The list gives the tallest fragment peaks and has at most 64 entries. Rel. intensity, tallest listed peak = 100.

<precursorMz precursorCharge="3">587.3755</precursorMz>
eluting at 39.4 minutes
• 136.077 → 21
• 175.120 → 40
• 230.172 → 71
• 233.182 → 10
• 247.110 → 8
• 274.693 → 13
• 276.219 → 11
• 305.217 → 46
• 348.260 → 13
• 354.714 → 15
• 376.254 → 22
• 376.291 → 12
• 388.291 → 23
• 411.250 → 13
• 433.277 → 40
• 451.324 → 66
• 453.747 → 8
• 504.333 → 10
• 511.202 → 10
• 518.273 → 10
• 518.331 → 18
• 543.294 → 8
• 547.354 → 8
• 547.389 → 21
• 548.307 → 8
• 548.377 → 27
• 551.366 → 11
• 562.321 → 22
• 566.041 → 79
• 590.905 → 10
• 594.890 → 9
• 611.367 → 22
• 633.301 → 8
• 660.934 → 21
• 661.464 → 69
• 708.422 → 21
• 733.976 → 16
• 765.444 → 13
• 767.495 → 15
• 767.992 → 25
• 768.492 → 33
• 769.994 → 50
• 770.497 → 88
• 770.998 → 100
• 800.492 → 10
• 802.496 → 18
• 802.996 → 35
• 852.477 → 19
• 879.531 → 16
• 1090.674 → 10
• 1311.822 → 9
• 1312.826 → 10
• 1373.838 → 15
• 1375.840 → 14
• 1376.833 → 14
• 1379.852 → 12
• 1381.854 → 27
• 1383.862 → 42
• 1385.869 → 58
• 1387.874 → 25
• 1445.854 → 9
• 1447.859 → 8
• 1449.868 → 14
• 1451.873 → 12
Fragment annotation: 451.324: y1 +K(+304.21), 661.464: y3 +PI, 547.389: y4++ +K(+304.21), 590.905: y5++ +S, 376.254: b1 +(+304.21)-A, 433.277: b2 +G, 348.260: a1, 566.041: parent-CH4SO+++, 305.217: intact tag
Top candidate: (+304.21)-AGM(+15.99)SK(+304.21)PIK(+304.21)
Conf.: secure
Chemical formula: C60[13C]21H141N13[15N]6O20S
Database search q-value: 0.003
Source protein: Actin-related protein 10 (Actr10, Q9QZB7)
Protein positions: 46-53
Observed mass: 1759.105 Da
Residues whose order the peaks leave open: P6-I7

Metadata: Species: Mus musculus. Sample details: run type: fraction series; material: neocortex; fraction: basic pH fraction 30. Proteins were digested with trypsin. Acquired on Orbitrap Exploris 480 with HCD.